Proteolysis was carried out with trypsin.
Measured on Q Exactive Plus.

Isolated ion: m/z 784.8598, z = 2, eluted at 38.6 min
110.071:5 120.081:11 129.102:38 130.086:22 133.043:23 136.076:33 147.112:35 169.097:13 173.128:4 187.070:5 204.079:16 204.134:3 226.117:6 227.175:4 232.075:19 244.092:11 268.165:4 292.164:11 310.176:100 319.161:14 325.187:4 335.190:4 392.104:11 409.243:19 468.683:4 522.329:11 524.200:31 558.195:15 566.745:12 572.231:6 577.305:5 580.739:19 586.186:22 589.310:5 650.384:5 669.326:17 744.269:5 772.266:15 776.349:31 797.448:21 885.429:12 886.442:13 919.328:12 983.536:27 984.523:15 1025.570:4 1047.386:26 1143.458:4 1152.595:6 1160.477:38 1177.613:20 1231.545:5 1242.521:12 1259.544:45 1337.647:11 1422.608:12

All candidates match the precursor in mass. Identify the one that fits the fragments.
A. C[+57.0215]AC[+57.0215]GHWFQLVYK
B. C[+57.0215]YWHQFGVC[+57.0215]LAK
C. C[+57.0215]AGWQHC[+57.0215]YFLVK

C[+57.0215]AC[+57.0215]GHWFQLVYK, choice A. Series b and y, matched ions: 22 for A, 2 for B and 5 for C.

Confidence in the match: 0.99
Peak annotations:
- y2, 310.176
- b10, 1259.544
- b9, 1160.477
- y1-H2O, 129.102
- y1, 147.112
- imm. Y, 136.076
- b8^2+, 524.200
- precursor-NH3^2+, 776.349
- y7, 983.536
- b8, 1047.386
- a1, 133.043
- y1-NH3, 130.086
- b5, 586.186
- y6, 797.448
- y9, 1177.613
- b9^2+, 580.739
- y3, 409.243
- b2, 232.075
- y10^2+, 669.326
- a2, 204.079
- b6, 772.266
- b10-NH3, 1242.521
- b11, 1422.608
- b7, 919.328
- y10, 1337.647
- b3, 392.104
- y4, 522.329
- y2-H2O, 292.164
- imm. F, 120.081
- b9-NH3^2+, 572.231
- y5, 650.384
- imm. H, 110.071
- a6, 744.269
- a10, 1231.545
- y9^2+, 589.310
- b9-NH3, 1143.458